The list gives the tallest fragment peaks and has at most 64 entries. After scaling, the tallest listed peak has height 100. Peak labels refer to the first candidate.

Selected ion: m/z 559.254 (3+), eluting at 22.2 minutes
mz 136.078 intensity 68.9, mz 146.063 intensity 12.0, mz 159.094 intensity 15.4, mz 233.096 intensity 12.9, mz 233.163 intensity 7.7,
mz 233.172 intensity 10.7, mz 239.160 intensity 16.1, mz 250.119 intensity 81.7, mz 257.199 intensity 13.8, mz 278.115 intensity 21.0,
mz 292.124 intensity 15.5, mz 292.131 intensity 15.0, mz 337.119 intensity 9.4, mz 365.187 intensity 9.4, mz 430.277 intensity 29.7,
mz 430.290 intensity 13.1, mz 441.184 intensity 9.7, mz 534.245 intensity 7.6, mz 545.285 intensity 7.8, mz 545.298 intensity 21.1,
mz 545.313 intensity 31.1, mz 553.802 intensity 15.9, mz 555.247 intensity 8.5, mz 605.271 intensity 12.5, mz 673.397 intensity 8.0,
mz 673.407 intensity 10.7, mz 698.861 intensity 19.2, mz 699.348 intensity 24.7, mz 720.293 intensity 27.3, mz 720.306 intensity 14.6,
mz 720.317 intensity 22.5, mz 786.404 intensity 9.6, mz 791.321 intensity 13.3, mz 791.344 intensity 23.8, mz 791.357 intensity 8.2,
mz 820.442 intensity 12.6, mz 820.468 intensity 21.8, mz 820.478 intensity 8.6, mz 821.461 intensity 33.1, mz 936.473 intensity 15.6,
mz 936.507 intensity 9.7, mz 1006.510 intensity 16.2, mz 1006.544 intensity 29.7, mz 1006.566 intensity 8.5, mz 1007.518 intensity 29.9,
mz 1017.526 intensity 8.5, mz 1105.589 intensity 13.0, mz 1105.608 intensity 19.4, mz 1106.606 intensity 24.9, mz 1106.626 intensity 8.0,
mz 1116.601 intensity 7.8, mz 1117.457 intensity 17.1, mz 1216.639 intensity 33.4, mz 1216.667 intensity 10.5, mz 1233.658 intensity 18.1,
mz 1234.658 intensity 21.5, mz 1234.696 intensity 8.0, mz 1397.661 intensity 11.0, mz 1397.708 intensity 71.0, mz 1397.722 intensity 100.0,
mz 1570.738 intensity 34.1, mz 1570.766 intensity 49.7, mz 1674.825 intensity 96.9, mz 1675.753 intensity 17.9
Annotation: [(136.078, "immonium Y"), (159.094, "immonium W"), (233.163, "a2+"), (534.245, "y4+"), (605.271, "y5+"), (699.348, "b6+"), (720.306, "y6+"), (791.344, "y7+"), (1675.753, "prec+")]
Possible peptides:
1) FISTYSWADAEEEK (90%)
Mods: none
Theoretical neutral mass: 1674.7413 Da
Matched intensity: 14%
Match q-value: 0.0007
Protein match: Inositol 1,4,5-triphosphate receptor associated 2 (IRAG2, Q12912)
Observed mass: 1674.740 Da
Order not shown by the fragments: F1-S6, E11-K14
Probable co-eluting peptide: NYYQVADFKDALAR, charge 3, m/z 558.62; its peaks: b2+ 278.115, y4+ 430.277, y6+ 673.397, y7+ 820.468, y10+ 1105.608, y11+ 1233.658

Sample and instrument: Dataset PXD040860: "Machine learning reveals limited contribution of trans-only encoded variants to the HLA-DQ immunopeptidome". The sample material stems from Homo sapiens. Conditions of this sample: run type: fraction series; strain: IHW09084; material: HLA-homozygous B lymphoblastoid cells; medium: RPMI with 15% fetal bovine serum and sodium pyruvate; extract: HLA-DQ-bound peptides (SPVL3 antibody affinity eluate); fraction: RP-HPLC fraction 21. Digestion: none; peptides measured without protease treatment. Mass spectrometer used: TripleTOF 5600.